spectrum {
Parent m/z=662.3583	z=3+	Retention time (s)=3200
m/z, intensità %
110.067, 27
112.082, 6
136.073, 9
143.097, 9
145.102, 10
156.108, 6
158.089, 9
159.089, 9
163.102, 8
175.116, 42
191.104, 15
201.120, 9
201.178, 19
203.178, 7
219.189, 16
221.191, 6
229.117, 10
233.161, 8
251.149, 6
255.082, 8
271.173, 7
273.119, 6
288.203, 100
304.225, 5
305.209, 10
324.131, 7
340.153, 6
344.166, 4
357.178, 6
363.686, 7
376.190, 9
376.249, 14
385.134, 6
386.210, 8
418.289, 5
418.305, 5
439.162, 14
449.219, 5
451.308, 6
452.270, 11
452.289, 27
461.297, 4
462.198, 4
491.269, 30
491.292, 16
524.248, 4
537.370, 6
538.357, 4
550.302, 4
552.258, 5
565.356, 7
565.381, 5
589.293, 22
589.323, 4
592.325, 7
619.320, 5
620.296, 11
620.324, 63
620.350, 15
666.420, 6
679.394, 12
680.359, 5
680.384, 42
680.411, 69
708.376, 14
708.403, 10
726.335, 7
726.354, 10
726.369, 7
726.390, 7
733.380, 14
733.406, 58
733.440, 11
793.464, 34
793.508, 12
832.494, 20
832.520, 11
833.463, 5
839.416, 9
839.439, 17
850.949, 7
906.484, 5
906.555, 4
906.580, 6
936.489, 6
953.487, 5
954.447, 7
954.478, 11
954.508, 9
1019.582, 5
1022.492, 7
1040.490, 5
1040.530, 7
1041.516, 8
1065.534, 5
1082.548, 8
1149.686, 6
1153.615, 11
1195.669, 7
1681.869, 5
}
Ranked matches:
* [iTRAQ8plex]-ADEIVLSNMSAFLDR | 0.99
PTMs: an iTRAQ 8-plex tag on the N-terminus; Mass error: +14.5 ppm; Explained intensity: 24%; Bonds covered: 10 of 14; Protein match: Glycerol-3-phosphate acyltransferase, chloroplastic (Ahy_Scaffold1g107403, A0A444WVR5); Position in protein: 144-158; Taxon: Arachis hypogaea; Neutral mass: 1984.053 Da; Residues the ladder does not order: S7-N8, S10-A11, F12-D14
What each peak is: 175.116 -> y1 | 550.302 -> y4 | 708.376 -> y6 | 839.416 -> y7 | 1040.490 -> y9 | 376.249 -> b1 | 491.269 -> b2 | 620.324 -> b3 | 733.406 -> b4 | 832.494 -> b5 | 273.119 -> y2-NH3 | 386.210 -> y3-NH3 | 1022.492 -> y9-H2O | 592.325 -> a3 | 376.190 -> int. FLD

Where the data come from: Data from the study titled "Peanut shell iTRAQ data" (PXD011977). The sample was sourced from Arachis hypogaea. Sample conditions: run type: fraction series; material: shell; extract: high-pH reversed-phase peptide fraction; itraq channels: mixed treatment conditions. The protease here was trypsin. Tandem mass spectra were obtained on TripleTOF 5600.